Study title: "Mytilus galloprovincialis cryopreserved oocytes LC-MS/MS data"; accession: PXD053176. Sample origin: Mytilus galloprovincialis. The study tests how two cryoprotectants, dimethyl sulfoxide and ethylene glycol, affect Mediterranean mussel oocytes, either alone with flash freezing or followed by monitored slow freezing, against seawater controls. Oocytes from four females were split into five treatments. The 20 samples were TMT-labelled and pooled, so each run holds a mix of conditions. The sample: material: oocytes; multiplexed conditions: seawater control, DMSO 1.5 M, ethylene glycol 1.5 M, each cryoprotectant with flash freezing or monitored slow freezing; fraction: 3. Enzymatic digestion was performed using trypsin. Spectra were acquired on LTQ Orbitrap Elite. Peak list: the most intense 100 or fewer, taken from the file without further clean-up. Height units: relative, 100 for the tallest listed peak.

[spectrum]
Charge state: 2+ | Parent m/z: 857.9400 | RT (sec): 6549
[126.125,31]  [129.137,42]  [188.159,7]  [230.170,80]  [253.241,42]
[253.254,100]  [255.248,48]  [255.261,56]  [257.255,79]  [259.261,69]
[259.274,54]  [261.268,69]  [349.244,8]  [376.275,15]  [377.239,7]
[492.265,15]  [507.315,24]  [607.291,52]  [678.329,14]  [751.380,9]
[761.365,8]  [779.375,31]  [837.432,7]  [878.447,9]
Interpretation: [TMT6plex]-FDDATVQSDMK[TMT6plex]
Match confidence: very high
Modifications: a TMT 6/10/11-plex tag on the N-terminus and a TMT 6/10/11-plex tag on K11
Chemical formula: C68[13C]8H121N15[15N]2O25S
Calculated mass: 1713.8649 Da
Share of listed intensity explained: 40%
Cleavages seen: 8 of 10
Neutral mass: 1713.865 Da
Assignments: 126.125 reporter ion, 129.137 reporter ion, 230.170 whole tag, 349.244 a1, 376.275 y1, 377.239 b1, 492.265 b2, 507.315 y2, 607.291 b3, 678.329 b4, 751.380 a5, 761.365 b5-H2O, 779.375 b5, 837.432 y5, 878.447 b6